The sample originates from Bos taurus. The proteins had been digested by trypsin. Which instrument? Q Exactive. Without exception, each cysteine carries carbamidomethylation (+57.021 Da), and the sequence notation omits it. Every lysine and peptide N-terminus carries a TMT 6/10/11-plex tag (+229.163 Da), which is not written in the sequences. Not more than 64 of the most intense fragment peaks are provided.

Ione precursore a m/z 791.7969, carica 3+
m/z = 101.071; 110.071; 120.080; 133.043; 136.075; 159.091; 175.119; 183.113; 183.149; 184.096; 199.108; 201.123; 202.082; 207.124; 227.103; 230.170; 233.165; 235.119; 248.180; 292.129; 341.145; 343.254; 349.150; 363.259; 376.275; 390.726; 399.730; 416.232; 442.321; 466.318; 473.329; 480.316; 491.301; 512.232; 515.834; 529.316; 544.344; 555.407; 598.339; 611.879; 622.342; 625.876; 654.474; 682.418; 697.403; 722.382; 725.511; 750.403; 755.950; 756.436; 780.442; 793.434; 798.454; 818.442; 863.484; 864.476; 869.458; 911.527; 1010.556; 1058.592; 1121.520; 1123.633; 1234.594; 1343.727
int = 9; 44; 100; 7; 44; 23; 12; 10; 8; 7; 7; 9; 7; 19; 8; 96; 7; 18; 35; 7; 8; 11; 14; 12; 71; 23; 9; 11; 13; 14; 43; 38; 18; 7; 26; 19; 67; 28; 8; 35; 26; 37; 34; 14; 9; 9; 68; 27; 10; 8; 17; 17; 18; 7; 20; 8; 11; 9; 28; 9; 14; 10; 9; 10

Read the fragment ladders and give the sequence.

For the precursor at m/z 791.7969 in charge state 3+, the neutral mass is 2372.369 Da.

Series: y; read from: C-terminus; start: water plus a proton (19.018):
y1 376.275: +357.257 = K(+229.16)
y2 491.301: +115.026 = D
y3 622.342: +131.041 = M
y4 750.403: +128.061 = Q
y5 863.484: +113.081 = L/I
y6 1010.556: +147.072 = F
y7 1123.633: +113.077 = L/I
y9 1343.727: +220.094 = tentatively G + Y, order unknown
Delta (MH+ - last y): 1029.65 = a stretch of undetermined residues

b ladder as read from the N-terminus, with a proton (1.007) as the base:
b1 343.254: +342.247 = L/I with the terminal +229.16
b2 442.321: +99.067 = V
b3 555.407: +113.086 = L/I
b4 654.474: +99.067 = V
b5 725.511: +71.037 = A

Across the two ladders, b 725.511 to the complement of y 1343.727: 305.15 = a stretch of undetermined residues

These steps get as far as LVLVA{305.15}{220.094}LFLQMDK, leaving the gaps open. Any L could be I.

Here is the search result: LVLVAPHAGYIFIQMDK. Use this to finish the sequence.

The gap of 305.15 is PHA, calculated 305.149.
The gap of 220.094 is GY, calculated 220.085.
The whole peptide comes to 2372.370 Da, against 2372.369 measured.

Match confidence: high, 99%
Ions assigned: 101.07: Imm-Q; 110.07: Imm-H; 120.08: Imm-F; 136.08: Imm-Y; 207.12: internal-PH-CO; 230.17: cleaved tag; 235.12: internal-PH; 292.13: internal-AGY; 343.25: b1; 376.28: y1; 442.32: b2; 480.32: b7^2; 491.30: y2; 515.83: b8^2; 544.34: b9^2; 555.41: b3; 622.34: y3; 625.88: b10^2; 654.47: b4; 682.42: b11^2; 725.51: b5; 750.40: y4; 755.95: b12^2; 863.48: y5; 1010.56: y6; 1123.63: y7; 1343.73: y9